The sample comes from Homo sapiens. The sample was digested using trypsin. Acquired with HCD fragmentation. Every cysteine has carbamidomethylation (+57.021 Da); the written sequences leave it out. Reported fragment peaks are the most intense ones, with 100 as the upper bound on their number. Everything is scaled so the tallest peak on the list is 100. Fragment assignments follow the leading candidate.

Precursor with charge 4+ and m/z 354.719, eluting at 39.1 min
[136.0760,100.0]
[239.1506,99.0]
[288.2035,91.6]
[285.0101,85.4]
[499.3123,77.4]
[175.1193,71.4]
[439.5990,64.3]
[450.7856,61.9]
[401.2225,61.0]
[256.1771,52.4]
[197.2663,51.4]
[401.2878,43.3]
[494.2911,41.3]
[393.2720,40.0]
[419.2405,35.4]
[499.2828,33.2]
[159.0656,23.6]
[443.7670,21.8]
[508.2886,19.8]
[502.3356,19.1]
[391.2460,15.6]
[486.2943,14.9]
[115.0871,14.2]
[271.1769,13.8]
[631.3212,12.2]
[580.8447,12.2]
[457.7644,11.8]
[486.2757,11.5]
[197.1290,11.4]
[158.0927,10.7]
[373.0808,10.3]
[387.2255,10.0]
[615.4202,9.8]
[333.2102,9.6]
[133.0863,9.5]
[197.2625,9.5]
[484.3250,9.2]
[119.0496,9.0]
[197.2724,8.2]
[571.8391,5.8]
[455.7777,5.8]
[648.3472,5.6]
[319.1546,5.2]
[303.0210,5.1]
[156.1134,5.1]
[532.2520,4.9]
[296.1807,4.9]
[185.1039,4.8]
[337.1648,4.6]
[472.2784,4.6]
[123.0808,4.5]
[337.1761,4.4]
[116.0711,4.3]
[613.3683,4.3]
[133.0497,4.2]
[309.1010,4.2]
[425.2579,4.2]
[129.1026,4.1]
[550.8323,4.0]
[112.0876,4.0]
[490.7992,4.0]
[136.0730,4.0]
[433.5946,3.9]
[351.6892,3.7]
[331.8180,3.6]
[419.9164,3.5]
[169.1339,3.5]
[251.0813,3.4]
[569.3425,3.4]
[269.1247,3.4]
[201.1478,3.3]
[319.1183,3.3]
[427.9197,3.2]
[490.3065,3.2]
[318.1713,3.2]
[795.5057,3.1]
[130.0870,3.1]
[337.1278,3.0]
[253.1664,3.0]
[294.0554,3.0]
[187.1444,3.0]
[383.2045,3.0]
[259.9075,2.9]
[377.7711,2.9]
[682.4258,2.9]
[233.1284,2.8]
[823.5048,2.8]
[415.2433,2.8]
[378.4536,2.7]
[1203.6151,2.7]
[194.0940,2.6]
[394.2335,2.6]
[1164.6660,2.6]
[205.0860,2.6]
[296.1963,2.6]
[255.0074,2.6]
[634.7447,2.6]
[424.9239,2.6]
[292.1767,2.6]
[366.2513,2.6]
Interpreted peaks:
  112.0876 imm(R-NH3)
  136.0760 imm(Y)
  158.0927 y1-NH3
  175.1193 y1
  201.1478 y3^2
  239.1506 b2-NH3
  256.1771 b2
  271.1769 y2-NH3
  288.2035 y2
  333.2102 y8^3
  383.2045 int. PER
  391.2460 a3
  401.2225 b6^2
  401.2878 y3
  419.2405 b3
  439.5990 y10^3
  450.7856 y7^2
  457.7644 b7^2
  484.3250 y4-H2O
  490.3065 y8-H2O^2
  490.7992 y8-NH3^2
  499.2828 b8-H2O^2
  499.3123 y8^2
  502.3356 y4
  508.2886 b8^2
  571.8391 y9-H2O^2
  580.8447 y9^2
  615.4202 y5
Matches:
- VRYPERITILR (confidence 99%)
Modifications: none | Elemental formula: C64H110N20O16 | Calculated monoisotopic mass: 1414.8409 Da | Share of listed intensity explained: 62% | Backbone bonds with an ion: 9 of 10 | Protein: Serine/threonine-protein phosphatase 2A catalytic subunit beta isoform (PPP2CB, P62714) | Position in protein: 105-115 | Protein's organism: Homo sapiens | Residues the ladder does not order: E5-R6